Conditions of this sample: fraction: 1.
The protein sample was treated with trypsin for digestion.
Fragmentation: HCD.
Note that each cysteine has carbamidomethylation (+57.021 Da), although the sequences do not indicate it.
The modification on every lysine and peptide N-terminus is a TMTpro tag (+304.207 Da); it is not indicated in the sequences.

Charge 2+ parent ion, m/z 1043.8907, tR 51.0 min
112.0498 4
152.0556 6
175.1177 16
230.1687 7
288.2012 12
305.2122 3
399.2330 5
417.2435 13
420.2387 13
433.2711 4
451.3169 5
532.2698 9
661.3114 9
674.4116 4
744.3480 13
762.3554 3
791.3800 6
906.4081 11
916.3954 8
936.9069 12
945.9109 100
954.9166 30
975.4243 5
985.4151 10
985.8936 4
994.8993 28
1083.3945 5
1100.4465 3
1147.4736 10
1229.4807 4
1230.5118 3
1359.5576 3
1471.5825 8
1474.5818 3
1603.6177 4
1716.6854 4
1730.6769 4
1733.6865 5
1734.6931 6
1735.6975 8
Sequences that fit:
  DNGAEDS[Phospho]GDT[Phospho]EDELR [99%]
Molecular formula: C69[13C]7H122N20[15N]2O42P2
Calculated monoisotopic mass: 2085.7738 Da
Precursor mass error: -3.3 ppm
Cleavages seen: 8 of 14
Fragment assignments:
175.12 y_1
288.20 y_2
305.21 whole tag
399.23 y_3-H2O
417.24 y_3
420.24 b_1
532.27 y_4
661.31 y_5
744.35 y_6-H3PO4
791.38 b_5
906.41 b_6
916.40 y_8-H3PO4
975.42 b_7-H3PO4
994.90 prec-H3PO4^2
1083.39 y_9-H3PO4
1147.47 b_9-H3PO4